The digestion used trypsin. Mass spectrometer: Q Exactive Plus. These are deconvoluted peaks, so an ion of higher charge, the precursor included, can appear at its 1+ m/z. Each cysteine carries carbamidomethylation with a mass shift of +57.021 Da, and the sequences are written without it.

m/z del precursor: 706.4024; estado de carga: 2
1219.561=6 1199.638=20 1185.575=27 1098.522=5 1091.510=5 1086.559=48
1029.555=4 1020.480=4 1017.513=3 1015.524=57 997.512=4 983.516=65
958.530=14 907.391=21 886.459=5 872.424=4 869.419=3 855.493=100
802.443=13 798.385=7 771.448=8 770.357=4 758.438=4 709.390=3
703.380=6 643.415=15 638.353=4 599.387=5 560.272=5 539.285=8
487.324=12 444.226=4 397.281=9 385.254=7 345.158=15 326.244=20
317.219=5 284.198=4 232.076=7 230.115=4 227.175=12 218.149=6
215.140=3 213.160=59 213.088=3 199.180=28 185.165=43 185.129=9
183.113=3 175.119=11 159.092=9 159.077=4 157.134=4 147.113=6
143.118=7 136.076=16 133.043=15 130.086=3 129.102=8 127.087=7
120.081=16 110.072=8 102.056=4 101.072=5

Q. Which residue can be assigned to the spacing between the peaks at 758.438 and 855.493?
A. A difference of 97.055 is observed; it matches proline (P), residue mass 97.053.

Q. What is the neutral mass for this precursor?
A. Subtract 1.00728 from the m/z and multiply the result by 2: 1410.790 Da.

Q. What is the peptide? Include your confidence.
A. LVIACPDGVGIVAK
Match confidence: confident

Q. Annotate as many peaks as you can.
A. y1-H2O = 129.102, y1-NH3 = 130.086, C(cam) immonium = 133.043, y1 = 147.113, internal-IA-CO = 157.134, internal-IA = 185.129, a2 = 185.165, internal-PD = 213.088, b2 = 213.160, y2 = 218.149, internal-AC = 232.076, internal-VIA = 284.198, y3 = 317.219, b3 = 326.244, internal-IAC = 345.158, b4 = 397.281, internal-VIAC = 444.226, y5 = 487.324, internal-PDGVGI = 539.285, y7 = 643.415, y8 = 758.438, y9 = 855.493, y10-H2O = 997.512, y10 = 1015.524, y11 = 1086.559, y12 = 1199.638

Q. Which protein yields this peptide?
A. Formyltetrahydrofolate deformylase (purU1, Q9HW87), residues 6 to 19.

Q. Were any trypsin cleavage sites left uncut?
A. No missed sites.